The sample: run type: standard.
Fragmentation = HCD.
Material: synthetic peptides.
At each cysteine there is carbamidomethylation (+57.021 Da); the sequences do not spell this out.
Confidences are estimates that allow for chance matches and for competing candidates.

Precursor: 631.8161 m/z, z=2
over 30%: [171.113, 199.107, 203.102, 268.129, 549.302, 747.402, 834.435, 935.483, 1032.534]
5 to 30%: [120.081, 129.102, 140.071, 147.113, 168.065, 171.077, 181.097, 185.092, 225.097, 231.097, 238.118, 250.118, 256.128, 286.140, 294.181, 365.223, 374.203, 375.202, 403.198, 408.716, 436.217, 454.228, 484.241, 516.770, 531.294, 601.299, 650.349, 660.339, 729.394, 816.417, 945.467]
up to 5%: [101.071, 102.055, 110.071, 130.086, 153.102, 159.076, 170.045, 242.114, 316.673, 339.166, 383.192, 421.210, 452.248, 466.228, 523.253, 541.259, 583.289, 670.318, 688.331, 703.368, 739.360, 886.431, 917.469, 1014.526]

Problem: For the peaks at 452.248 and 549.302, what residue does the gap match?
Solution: Observed difference: 97.054. Matching residue: proline (P). Residue mass: 97.053.

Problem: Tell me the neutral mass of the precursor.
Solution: It comes to 1261.618 Da, via (m/z − 1.00728) × 2.

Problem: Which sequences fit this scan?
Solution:
  TEPTSPTPSAFK: 99%

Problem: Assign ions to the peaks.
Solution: immonium E = 102.055, immonium F = 120.081, y1-H2O+ = 129.102, y1-NH3+ = 130.086, y1+ = 147.113, internal SA = 159.076, internal PT-CO = 171.113, internal PT-H2O = 181.097, internal SP = 185.092, internal PT = 199.107, a2+ = 203.102, b2+ = 231.097, internal PSA-H2O = 238.118, internal PSA = 256.128, internal PTS-H2O = 268.129, internal PTS = 286.140, y2+ = 294.181, y6-H2O++ = 316.673, y7++ = 374.203, internal PTSP = 383.192, internal PSAF = 403.198, y8-H2O++ = 408.716, y4+ = 452.248, internal PTPSA = 454.228, internal PTSPT = 484.241, y10++ = 516.770, y5-H2O+ = 531.294, y5+ = 549.302, internal PTPSAF = 601.299, y6+ = 650.349, y7-H2O+ = 729.394, y7+ = 747.402, y8-H2O+ = 816.417, y8+ = 834.435, y9-H2O+ = 917.469, y9+ = 935.483, y10-H2O+ = 1014.526, y10+ = 1032.534

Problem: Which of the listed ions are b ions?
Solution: b2.